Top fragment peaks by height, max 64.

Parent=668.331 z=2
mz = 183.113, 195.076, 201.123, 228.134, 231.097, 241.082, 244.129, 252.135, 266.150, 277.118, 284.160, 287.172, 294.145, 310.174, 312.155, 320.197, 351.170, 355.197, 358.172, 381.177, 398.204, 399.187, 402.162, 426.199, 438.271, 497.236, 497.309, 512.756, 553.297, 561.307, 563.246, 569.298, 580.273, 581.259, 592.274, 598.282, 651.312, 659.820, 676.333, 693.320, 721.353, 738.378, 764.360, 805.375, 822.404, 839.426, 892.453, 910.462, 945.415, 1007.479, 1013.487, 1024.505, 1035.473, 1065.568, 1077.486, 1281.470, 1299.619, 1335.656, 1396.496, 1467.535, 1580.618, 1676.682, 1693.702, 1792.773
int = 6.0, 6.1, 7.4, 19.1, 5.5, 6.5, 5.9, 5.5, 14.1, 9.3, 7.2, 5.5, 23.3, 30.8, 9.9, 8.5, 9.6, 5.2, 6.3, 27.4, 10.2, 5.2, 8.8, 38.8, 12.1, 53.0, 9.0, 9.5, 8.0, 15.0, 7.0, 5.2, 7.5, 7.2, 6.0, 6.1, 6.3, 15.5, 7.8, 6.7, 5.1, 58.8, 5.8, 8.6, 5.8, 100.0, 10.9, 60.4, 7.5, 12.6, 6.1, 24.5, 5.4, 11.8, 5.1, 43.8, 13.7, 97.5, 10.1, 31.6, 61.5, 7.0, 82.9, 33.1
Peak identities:
y2 310.174
y3 438.271
y4 553.297
y6 738.378
y7 839.426
y8 910.462
y9 1024.505
y9(2+) 512.756
y10(2+) 569.298
b3 312.155
b4 426.199
b5 497.236
b6 598.282
y6-NH3 721.353
y7-NH3 822.404
y8-H2O 892.453
y9-NH3 1007.479
b3-H2O 294.145
b6-H2O 580.273
b6-NH3 581.259
b7-H2O 651.312
a3 284.160
a4 398.204
prec-NH3(2+) 659.820
prec 1335.656
int SL-H2O 183.113
int SL 201.123
int LN 228.134
int DK 244.129
int NDK 358.172
int TAND 402.162
Possible peptides:
#1 [Gln->pyro-Glu]-QSLNATANDKYK (firm)
Mods: cyclisation to pyroglutamate on the N-terminus; Calculated mass: 1334.6466 Da; Bonds covered: 8 of 11; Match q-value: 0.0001; From protein: Dihydrolipoyllysine-residue acetyltransferase component of pyruvate dehydrogenase complex, mitochondrial (LAT1, P12695); Position in protein: 293-304; Precursor neutral mass: 1334.647 Da

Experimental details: Origin (species): Saccharomyces cerevisiae. Sample details: material: affinity pull-down eluate. Digestion was done with trypsin. MS used: Orbitrap Fusion Lumos. Where isotope peaks gave a fragment's charge, it was converted to its singly charged m/z.